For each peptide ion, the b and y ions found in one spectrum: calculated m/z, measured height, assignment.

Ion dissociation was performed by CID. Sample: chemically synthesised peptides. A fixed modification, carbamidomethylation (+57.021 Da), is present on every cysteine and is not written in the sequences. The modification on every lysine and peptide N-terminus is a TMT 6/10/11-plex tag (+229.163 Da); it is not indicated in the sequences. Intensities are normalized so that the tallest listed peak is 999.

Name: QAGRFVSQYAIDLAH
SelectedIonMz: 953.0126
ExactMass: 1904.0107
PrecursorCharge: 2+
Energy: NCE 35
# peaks
moz 340.198, rel 20, annotation y3
moz 358.229, rel 10, annotation b1
moz 455.225, rel 30, annotation y4
moz 552.312, rel 20, annotation b8²⁺
moz 633.843, rel 30, annotation b9²⁺
moz 639.346, rel 20, annotation y6
moz 642.388, rel 10, annotation b4
moz 669.362, rel 130, annotation b10²⁺
moz 725.904, rel 60, annotation b11²⁺
moz 774.402, rel 30, annotation y14²⁺
moz 783.417, rel 999, annotation b12²⁺
moz 789.457, rel 10, annotation b5
moz 802.409, rel 30, annotation y7
moz 839.959, rel 470, annotation b13²⁺
moz 875.478, rel 779, annotation b14²⁺
moz 888.525, rel 60, annotation b6
moz 930.468, rel 60, annotation y8
moz 975.557, rel 10, annotation b7
moz 1017.500, rel 30, annotation y9
moz 1103.616, rel 30, annotation b8
moz 1266.679, rel 40, annotation b9
moz 1337.716, rel 40, annotation b10
moz 1450.800, rel 60, annotation b11
moz 1547.797, rel 10, annotation y14
moz 1565.827, rel 100, annotation b12
moz 1678.911, rel 50, annotation b13
moz 1749.948, rel 160, annotation b14

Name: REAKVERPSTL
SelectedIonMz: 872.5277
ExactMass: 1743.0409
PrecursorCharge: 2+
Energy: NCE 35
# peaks
moz 386.271, rel 172, annotation b1
moz 417.234, rel 30, annotation y4
moz 515.314, rel 101, annotation b2
moz 521.842, rel 40, annotation b5²⁺
moz 573.336, rel 535, annotation y5
moz 579.856, rel 10, annotation y8²⁺
moz 586.351, rel 293, annotation b3
moz 615.374, rel 50, annotation y9²⁺
moz 664.414, rel 999, annotation b7²⁺
moz 679.896, rel 40, annotation y10²⁺
moz 702.378, rel 61, annotation y6
moz 712.941, rel 50, annotation b8²⁺
moz 756.457, rel 111, annotation b9²⁺
moz 801.446, rel 101, annotation y7
moz 806.980, rel 252, annotation b10²⁺
moz 943.609, rel 40, annotation b4
moz 1042.677, rel 71, annotation b5
moz 1158.704, rel 40, annotation y8
moz 1171.720, rel 565, annotation b6
moz 1229.741, rel 313, annotation y9
moz 1327.821, rel 20, annotation b7
moz 1358.784, rel 232, annotation y10

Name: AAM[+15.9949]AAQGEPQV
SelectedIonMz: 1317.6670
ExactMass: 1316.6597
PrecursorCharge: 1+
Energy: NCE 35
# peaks
moz 519.280, rel 20, annotation b3
moz 590.317, rel 30, annotation b4
moz 661.354, rel 50, annotation b5
moz 789.413, rel 120, annotation b6
moz 846.434, rel 50, annotation b7
moz 975.477, rel 999, annotation b8
moz 1017.467, rel 10, annotation y10
moz 1072.529, rel 10, annotation b9
moz 1200.588, rel 110, annotation b10

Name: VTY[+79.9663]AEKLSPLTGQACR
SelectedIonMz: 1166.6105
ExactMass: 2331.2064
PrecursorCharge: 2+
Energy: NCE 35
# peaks
moz 329.239, rel 30, annotation b1
moz 335.150, rel 10, annotation y2
moz 406.187, rel 40, annotation y3
moz 430.286, rel 40, annotation b2
moz 495.245, rel 10, annotation y9²⁺
moz 534.245, rel 50, annotation y4
moz 591.267, rel 210, annotation y5
moz 673.316, rel 80, annotation b3
moz 692.314, rel 160, annotation y6
moz 715.888, rel 60, annotation b8²⁺
moz 730.416, rel 100, annotation y11²⁺
moz 744.353, rel 140, annotation b4
moz 764.415, rel 30, annotation b9²⁺
moz 794.938, rel 40, annotation y12²⁺
moz 805.398, rel 100, annotation y7
moz 820.957, rel 70, annotation b10²⁺
moz 830.456, rel 40, annotation y13²⁺
moz 871.481, rel 40, annotation b11²⁺
moz 873.396, rel 320, annotation b5
moz 899.991, rel 80, annotation b12²⁺
moz 902.451, rel 999, annotation y8
moz 951.971, rel 100, annotation y14²⁺
moz 964.021, rel 140, annotation b13²⁺
moz 989.483, rel 789, annotation y9
moz 999.539, rel 70, annotation b14²⁺
moz 1002.495, rel 310, annotation y15²⁺
moz 1079.555, rel 320, annotation b15²⁺
moz 1102.567, rel 949, annotation y10
moz 1230.654, rel 230, annotation b6
moz 1343.738, rel 470, annotation b7
moz 1430.770, rel 60, annotation b8
moz 1459.825, rel 310, annotation y11
moz 1527.822, rel 30, annotation b9
moz 1588.868, rel 70, annotation y12
moz 1640.906, rel 90, annotation b10
moz 1659.905, rel 100, annotation y13
moz 1798.976, rel 30, annotation b12
moz 1902.935, rel 20, annotation y14
moz 1927.034, rel 30, annotation b13
moz 1998.071, rel 40, annotation b14